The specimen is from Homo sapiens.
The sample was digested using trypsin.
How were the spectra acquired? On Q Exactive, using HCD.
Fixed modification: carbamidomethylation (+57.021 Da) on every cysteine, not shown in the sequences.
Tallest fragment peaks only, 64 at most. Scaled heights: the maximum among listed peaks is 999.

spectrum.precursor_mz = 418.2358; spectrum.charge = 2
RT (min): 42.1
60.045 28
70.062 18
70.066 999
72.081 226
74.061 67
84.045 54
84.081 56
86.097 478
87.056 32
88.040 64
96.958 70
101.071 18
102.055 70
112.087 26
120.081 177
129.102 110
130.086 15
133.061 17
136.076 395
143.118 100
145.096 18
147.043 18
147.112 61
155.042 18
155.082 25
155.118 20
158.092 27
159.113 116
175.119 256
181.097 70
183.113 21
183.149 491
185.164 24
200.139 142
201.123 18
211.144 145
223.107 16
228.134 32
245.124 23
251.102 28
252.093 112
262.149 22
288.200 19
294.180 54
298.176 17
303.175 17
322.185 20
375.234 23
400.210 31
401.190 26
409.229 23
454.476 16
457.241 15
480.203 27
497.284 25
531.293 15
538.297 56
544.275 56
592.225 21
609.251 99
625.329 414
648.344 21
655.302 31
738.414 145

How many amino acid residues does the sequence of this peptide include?
It contains 7 residues.

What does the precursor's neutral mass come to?
834.457 Da [(m/z − 1.00728) × 2].

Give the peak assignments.
ion	m/z
imm. S	60.05
imm. P	70.07
imm. L/I	86.10
imm. R-NH3	112.09
imm. Y	136.08
y1-NH3	158.09
y1	175.12
LS-H2O internal	183.11
a2	183.15
LS internal	201.12
b2	211.14
SY-CO internal	223.11
y2-NH3	245.12
SY internal	251.10
y2	262.15
b3	298.18
y3	375.23
prec-H2O++	409.23
y4	538.30
y5	625.33
y6	738.41

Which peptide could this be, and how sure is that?
PLSYLSR
Chance of being right: 99%
Runners-up: none close

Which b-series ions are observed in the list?
b2 and b3.